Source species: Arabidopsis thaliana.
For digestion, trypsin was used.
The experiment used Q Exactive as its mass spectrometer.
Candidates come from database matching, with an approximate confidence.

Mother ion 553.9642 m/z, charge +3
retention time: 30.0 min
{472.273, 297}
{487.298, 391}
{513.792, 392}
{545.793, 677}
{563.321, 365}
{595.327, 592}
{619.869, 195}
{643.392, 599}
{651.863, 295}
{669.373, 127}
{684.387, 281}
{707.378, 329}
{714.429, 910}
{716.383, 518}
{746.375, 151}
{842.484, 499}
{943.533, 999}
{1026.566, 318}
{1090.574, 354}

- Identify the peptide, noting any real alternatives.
  DIELVM(ox)TQAGVSKPR (very strong)

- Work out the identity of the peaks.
  943.533 y9, 714.429 y7, 545.793 y10++, 643.392 y6, 595.327 y11++, 716.383 y13++, 842.484 y8, 513.792 y10-CH4SO++, 487.298 y4, 563.321 y11-CH4SO++, 1090.574 y10, 707.378 y13-H2O++, 472.273 y9++, 651.863 y12++, 684.387 y13-CH4SO++, 619.869 y12-CH4SO++

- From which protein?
  Nascent polypeptide-associated complex subunit alpha-like protein 3 (At5g13850, Q6ICZ8), residues 169 to 183; number of other genes with the same peptide: 1.

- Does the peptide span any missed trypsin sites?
  Missed cleavages: none.

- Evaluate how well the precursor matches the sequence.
  Calculation gives m/z 553.9627, hence an error of +2.8 ppm.